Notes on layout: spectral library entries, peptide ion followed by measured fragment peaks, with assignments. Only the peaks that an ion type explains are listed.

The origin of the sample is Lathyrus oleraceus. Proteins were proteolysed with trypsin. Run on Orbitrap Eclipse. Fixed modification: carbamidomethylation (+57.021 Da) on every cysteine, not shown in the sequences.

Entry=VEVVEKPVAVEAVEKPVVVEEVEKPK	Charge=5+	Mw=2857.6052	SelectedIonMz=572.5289
'129.102': 56 <y1-H2O>
'169.133': 12 <internal-PV-CO>
'197.128': 11 <internal-PV>
'201.123': 100 <a2>
'229.118': 93 <b2>
'240.134': 45 <internal-EK-H2O>
'244.166': 30 <y2>
'258.146': 13 <internal-EK>
'328.187': 20 <b3>
'372.261': 14 <y3>
'420.728': 15 <y7-H2O++>
'479.267': 11 <y8++>
'501.304': 28 <y4>
'600.373': 28 <y5>
'626.863': 14 <y11++>
'729.415': 44 <y6>
'755.430': 13 <y13++>
'804.965': 11 <y14++>
'805.464': 14 <y14++ isotope>
'852.483': 22 <b16++>
'858.457': 52 <y7>
'902.019': 12 <b17++>
'905.004': 17 <y16++>
'905.505': 22 <y16++ isotope>
'951.551': 32 <b9>
'957.525': 18 <y8>
'1088.118': 11 <y20++>
'1252.714': 28 <y11>
END
Estimated confidence: 99%

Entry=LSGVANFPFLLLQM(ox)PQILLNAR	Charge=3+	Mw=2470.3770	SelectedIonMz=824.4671
'175.119': 3 <y1>
'217.134': 3 <internal-FP-CO>
'226.119': 8 <internal-PQ>
'240.134': 7 <b3-H2O>
'242.150': 5 <internal-LQ>
'245.129': 5 <internal-FP>
'276.101': 3 <internal-QM(ox)>
'339.203': 4 <b4-H2O>
'358.213': 9 <internal-PFL>
'360.199': 6 <y3>
'462.786': 9 <y8++>
'471.297': 5 <internal-PFLL>
'473.284': 8 <y4>
'525.268': 4 <b6-NH3>
'584.382': 3 <internal-PFLLL>
'586.368': 15 <y5>
'672.338': 5 <b7-NH3>
'689.363': 6 <b7>
'699.453': 14 <y6>
'712.441': 3 <internal-PFLLLQ>
'827.510': 7 <y7>
'907.538': 4 <y8-NH3>
'924.564': 100 <y8>
'933.491': 8 <b9>
'1007.599': 11 <y9-CH4SO>
'1029.543': 5 <b10-NH3>
'1046.568': 10 <b10>
'1071.599': 13 <y9>
'1135.659': 12 <y10-CH4SO>
'1159.652': 8 <b11>
'1199.656': 9 <y10>
'1248.742': 5 <y11-CH4SO>
'1312.742': 5 <y11>
END
Estimated confidence: 99%

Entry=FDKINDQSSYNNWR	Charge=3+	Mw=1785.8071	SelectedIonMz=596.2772
'120.081': 76 <Imm-F>
'136.076': 46 <Imm-Y>
'175.119': 18 <y1>
'235.108': 14 <a2>
'244.129': 8 <b4-NH3++>
'263.103': 12 <b2>
'361.199': 21 <y2>
'367.181': 15 <b6++>
'391.197': 9 <b3>
'471.256': 9 <internal-DKIN>
'475.242': 30 <y3>
'486.272': 9 <b4-H2O>
'504.282': 20 <b4>
'572.259': 15 <y4-NH3>
'589.285': 100 <y4>
'618.325': 13 <b5>
'733.352': 25 <b6>
'735.319': 10 <y5-NH3>
'752.347': 97 <y5>
'822.354': 9 <y6-NH3>
'839.379': 98 <y6>
'861.409': 9 <b7>
'909.387': 9 <y7-NH3>
'926.411': 100 <y7>
'1037.443': 11 <y8-NH3>
END
Estimated confidence: 99%

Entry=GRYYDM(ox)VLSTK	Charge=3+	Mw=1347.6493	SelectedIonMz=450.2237
'129.102': 70 <y1-H2O>
'130.086': 35 <y1-NH3>
'136.076': 63 <Imm-Y>
'147.113': 50 <y1>
'248.160': 29 <y2>
'335.193': 57 <y3>
'405.204': 51 <y7++>
'428.891': 32 <precursor-CH4SO+++>
'448.277': 55 <y4>
'655.283': 100 <b5>
'802.317': 39 <b6>
END
Estimated confidence: 99%